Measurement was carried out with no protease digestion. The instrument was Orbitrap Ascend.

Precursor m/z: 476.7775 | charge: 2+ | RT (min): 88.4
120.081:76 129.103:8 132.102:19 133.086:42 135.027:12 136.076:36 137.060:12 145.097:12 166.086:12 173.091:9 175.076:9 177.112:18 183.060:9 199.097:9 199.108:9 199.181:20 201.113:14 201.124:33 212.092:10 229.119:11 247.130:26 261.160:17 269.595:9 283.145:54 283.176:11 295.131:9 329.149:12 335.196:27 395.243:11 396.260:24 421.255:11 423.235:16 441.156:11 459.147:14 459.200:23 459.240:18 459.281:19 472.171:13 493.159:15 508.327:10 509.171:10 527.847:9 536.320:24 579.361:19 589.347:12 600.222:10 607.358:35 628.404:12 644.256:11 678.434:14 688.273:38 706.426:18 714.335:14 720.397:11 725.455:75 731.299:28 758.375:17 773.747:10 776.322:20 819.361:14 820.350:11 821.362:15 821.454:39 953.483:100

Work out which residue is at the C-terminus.
Leucine or isoleucine [L/I].

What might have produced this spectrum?
TALHLAVDL
Confidence in the match: 99%

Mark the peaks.
132.10 y1+, 145.10 a2+, 173.09 b2+, 229.12 y2-H2O+, 247.13 y2+, 395.24 a4+, 423.24 b4+, 508.33 a5+, 536.32 b5+, 579.36 a6+, 589.35 b6-H2O+, 607.36 b6+, 678.43 a7+, 706.43 b7+, 821.45 b8+

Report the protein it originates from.
NF-kappa-B inhibitor alpha (NFKBIA, P25963), residues 219 to 227.

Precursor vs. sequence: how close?
The calculated value is m/z 476.7767, and the resulting error is +1.6 ppm.